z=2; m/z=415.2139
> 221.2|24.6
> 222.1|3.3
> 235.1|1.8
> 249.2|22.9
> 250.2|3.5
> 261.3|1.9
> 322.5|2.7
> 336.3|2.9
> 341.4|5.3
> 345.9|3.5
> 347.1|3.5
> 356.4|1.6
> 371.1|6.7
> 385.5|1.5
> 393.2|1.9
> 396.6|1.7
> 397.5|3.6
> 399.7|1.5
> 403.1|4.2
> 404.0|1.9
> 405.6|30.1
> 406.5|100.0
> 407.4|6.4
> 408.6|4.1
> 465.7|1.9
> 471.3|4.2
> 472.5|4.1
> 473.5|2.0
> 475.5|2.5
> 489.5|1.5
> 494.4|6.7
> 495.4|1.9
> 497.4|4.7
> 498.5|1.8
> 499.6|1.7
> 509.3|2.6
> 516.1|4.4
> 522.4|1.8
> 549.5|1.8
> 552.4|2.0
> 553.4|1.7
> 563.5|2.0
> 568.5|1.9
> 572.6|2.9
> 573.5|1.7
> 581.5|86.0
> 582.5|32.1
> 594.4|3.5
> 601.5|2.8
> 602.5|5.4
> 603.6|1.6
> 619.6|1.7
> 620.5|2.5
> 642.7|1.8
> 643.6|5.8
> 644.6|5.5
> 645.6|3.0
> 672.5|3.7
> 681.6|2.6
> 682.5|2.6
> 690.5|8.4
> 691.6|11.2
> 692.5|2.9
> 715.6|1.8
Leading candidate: TFSFTAR [more likely than not]
Neutral mass: 828.413 Da
Identified fragments: precursor-H2O^2 at 406.5, y5 at 581.5, y5 M+1 at 582.5, a2 at 221.2, b2 at 249.2, y4 at 494.4, b3 at 336.3, y4 M+1 at 495.4

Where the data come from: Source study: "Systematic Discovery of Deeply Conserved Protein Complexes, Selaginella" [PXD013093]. The sample under study is from Selaginella moellendorffii. Experimental condition: run type: fraction series; material: green tissue; extract: native protein extract, size exclusion chromatography; fraction: SEC fraction 23. Digestion of the proteins employed trypsin. Note that the instrument was Orbitrap Fusion Lumos. Fragments were measured at unit resolution, so match them within 0.5 m/z.